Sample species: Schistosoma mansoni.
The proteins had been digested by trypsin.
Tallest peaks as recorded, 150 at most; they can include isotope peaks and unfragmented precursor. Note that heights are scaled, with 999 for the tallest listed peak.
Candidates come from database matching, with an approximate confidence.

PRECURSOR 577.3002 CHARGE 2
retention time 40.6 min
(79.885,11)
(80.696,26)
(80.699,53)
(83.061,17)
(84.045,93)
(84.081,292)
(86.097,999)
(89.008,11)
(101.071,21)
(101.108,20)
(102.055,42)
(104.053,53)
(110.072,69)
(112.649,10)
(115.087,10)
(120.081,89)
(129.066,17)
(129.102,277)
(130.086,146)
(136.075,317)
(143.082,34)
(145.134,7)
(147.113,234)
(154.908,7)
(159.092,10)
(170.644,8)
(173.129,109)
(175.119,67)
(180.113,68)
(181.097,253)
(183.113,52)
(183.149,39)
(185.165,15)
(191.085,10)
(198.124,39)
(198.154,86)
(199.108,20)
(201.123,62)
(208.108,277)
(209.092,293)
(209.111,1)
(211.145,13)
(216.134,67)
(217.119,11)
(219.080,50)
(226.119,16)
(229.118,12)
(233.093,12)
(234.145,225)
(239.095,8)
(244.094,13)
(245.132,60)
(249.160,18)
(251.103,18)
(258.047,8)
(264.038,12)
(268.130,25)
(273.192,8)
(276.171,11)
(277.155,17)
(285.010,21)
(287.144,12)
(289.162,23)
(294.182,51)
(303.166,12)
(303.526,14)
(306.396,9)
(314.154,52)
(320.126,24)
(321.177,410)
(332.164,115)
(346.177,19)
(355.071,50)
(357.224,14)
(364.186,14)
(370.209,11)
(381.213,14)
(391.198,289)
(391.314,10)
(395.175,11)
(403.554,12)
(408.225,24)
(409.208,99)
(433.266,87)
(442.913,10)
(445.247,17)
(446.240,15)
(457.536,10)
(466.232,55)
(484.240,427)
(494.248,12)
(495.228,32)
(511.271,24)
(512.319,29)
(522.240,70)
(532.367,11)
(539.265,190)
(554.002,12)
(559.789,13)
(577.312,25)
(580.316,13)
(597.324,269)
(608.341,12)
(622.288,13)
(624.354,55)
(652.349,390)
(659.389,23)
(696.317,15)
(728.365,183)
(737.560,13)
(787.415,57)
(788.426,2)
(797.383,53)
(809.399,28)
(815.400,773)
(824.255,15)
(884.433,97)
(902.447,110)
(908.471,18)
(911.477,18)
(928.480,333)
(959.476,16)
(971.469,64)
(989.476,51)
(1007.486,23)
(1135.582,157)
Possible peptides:
  QPISMIYSSK, probability 99%
Molecular formula: C51H84N12O16S | Calculated monoisotopic mass: 1152.5849 Da | Precursor mass error: +0.8 ppm | Bonds covered: 8 of 9 | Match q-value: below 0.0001 | Stretches of unproven order: Q1-P2
Identified fragments:
immonium Q-NH3	84.045
immonium K-NH3	84.081
immonium L/I	86.097
a1	101.071
immonium K	101.108
immonium M	104.053
y1-H2O	129.102
y1-NH3	130.086
immonium Y	136.075
y1	147.113
internal IS-CO	173.129
internal IS-H2O	183.113
internal PI-CO	183.149
internal SM-CO	191.085
a2	198.124
internal IS	201.123
b2-H2O	208.108
b2-NH3	209.092
b2-H2O M+1	209.111
internal PI	211.145
y2-H2O	216.134
y2-NH3	217.119
internal SM	219.080
b2	226.119
internal YS-H2O	233.093
y2	234.145
internal MI	245.132
internal IY-CO	249.160
internal YS	251.103
internal IY	277.155
y3-H2O	303.166
internal ISM-H2O	314.154
y3	321.177
internal ISM	332.164
internal IYS-H2O	346.177
internal IYS	364.186
b4-H2O	408.225
b4-NH3	409.208
internal ISMI	445.247
y4-H2O	466.232
y4	484.240
internal SMIY	495.228
b5-H2O	539.265
y5	597.324
b6-H2O	652.349
y6	728.365
y7-H2O	797.383
y7	815.400
b8-H2O	902.447
y8	928.480
b9-H2O	989.476
b9	1007.486